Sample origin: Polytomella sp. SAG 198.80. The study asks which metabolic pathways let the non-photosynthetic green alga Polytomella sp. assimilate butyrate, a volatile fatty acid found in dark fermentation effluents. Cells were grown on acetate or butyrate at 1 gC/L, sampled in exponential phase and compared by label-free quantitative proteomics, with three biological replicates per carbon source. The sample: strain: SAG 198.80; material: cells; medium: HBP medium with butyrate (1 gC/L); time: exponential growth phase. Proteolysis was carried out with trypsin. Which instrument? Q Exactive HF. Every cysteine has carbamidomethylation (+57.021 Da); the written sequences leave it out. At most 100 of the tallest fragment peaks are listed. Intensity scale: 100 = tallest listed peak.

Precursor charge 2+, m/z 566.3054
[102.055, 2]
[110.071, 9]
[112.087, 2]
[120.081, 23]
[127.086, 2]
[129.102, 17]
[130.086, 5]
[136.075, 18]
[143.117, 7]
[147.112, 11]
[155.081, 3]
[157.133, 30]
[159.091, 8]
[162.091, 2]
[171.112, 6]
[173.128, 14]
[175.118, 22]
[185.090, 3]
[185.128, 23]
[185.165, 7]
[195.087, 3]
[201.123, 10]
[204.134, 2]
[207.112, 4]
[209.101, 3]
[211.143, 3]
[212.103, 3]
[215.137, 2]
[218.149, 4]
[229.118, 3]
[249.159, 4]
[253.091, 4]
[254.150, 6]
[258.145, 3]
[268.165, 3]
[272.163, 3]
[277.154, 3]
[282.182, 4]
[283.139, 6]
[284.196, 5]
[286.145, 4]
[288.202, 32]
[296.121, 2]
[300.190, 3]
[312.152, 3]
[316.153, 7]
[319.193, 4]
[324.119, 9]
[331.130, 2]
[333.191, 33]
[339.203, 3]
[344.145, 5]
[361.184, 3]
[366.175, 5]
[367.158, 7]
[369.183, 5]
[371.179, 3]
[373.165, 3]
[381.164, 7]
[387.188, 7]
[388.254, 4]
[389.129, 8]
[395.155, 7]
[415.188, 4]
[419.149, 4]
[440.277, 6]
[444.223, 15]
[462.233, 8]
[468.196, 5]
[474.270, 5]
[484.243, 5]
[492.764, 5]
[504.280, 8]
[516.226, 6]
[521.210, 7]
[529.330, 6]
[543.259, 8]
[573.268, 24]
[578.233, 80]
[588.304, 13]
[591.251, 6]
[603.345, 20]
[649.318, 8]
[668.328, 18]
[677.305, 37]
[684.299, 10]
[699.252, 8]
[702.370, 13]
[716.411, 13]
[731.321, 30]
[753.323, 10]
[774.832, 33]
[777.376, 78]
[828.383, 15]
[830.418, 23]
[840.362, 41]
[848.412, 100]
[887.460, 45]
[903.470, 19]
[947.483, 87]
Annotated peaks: 147.112 is y1 +K, 333.191 is y2 +W, 462.233 is y3 +E, 777.376 is y6 +TVD, 848.412 is y7 +A, 947.483 is y8 +V, 185.128 is b2 +AI, 284.196 is b3 +V, 129.102 is y1-H2O, 130.086 is y1-NH3, 444.223 is y3-H2O, 157.133 is a2, 344.145 is internal-VDE, 387.188 is internal-ATVD, 102.055 is imm(E), 159.091 is imm(W)
Candidates:
- AIVATVDEWK [0.99]
Elemental formula: C52H82N12O16
Calculated mass: 1130.5972 Da
Error: -0.8 ppm
Backbone bonds with an ion: 6 of 9
Precursor neutral mass: 1130.596 Da
Order not shown by the fragments: A1-I2, T5-D7